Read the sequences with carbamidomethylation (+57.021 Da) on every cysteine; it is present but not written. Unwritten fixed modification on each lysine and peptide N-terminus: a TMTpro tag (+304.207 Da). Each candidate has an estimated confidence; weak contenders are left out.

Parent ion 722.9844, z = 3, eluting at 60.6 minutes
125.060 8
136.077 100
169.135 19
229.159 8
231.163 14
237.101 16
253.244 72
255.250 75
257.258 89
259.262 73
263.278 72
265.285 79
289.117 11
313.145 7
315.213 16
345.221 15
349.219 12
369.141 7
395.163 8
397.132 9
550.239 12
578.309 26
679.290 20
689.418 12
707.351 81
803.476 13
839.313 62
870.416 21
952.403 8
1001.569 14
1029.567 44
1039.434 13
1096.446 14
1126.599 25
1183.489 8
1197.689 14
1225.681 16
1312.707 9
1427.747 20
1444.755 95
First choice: GTDEYNSGSICENTCR
Confidence: 0.99
Alternatives: none
Mods: only the fixed ones
Chemical formula: C79[13C]7H136N24[15N]2O35S2
Mass error: +1.6 ppm
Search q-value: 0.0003
Measured neutral mass: 2165.931 Da
Specificity: one end was not made by the enzyme
Residues whose order the peaks leave open: G1-D3, N13-R16
Identified fragments:
125.060 8 n/a
136.077 100 imm(Y)
169.135 19 n/a
229.159 8 n/a
231.163 14 n/a
237.101 16 n/a
253.244 72 n/a
255.250 75 n/a
257.258 89 n/a
259.262 73 n/a
263.278 72 n/a
265.285 79 n/a
289.117 11 n/a
313.145 7 n/a
315.213 16 n/a
345.221 15 n/a
349.219 12 n/a
369.141 7 n/a
395.163 8 n/a
397.132 9 n/a
550.239 12 y4+
578.309 26 b3+
679.290 20 y5+
689.418 12 n/a
707.351 81 b4+
803.476 13 n/a
839.313 62 y6+
870.416 21 b5+
952.403 8 y7+
1001.569 14 n/a
1029.567 44 n/a
1039.434 13 y8+
1096.446 14 y9+
1126.599 25 n/a
1183.489 8 y10+
1197.689 14 n/a
1225.681 16 n/a
1312.707 9 n/a
1427.747 20 n/a
1444.755 95 n/a

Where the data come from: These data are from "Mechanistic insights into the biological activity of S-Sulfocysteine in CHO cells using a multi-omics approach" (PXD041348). Sample from Cricetulus griseus. Experimental condition: run type: fraction series; strain: CHO-K1 GS; material: cells; extract: tryptic peptides, high pH reversed-phase fraction; fraction: fraction 1. Cleavage enzyme: trypsin. Note that the instrument was timsTOF Pro.